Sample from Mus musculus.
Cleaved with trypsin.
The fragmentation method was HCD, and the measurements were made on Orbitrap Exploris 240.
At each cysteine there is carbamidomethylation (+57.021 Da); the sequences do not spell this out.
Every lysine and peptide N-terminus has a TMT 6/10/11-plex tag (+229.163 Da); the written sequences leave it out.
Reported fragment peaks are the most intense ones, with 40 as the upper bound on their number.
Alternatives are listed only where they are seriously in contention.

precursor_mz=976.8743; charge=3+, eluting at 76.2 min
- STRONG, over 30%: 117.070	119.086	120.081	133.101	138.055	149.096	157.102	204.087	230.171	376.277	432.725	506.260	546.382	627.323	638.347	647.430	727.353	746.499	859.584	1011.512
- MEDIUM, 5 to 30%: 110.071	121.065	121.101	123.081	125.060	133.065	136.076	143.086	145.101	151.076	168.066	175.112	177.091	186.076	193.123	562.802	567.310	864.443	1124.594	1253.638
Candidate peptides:
- HAEAPEFIEMSVEQEILVTGIK, probability 0.99
Matched intensity: 57%; Cleavages seen: 11 of 21; Protein: ATP synthase F(1) complex catalytic subunit beta, mitochondrial (Atp5f1b, P56480); Residues: 167-188; Measured neutral mass: 2927.601 Da; Cleavage: one end was not made by the enzyme; Residues the ladder does not order: H1-E3, P5-E6, M10-I16, G20-I21
What each peak is: 110.071 -> immonium H | 120.081 -> immonium F | 230.171 -> intact tag | 376.277 -> y1 | 432.725 -> b6^2+ | 506.260 -> b7^2+ | 546.382 -> y3 | 562.802 -> b8^2+ | 567.310 -> b3 | 627.323 -> b9^2+ | 638.347 -> b4 | 647.430 -> y4 | 727.353 -> b11-H2O^2+ | 746.499 -> y5 | 859.584 -> y6 | 864.443 -> b6 | 1011.512 -> b7 | 1124.594 -> b8 | 1253.638 -> b9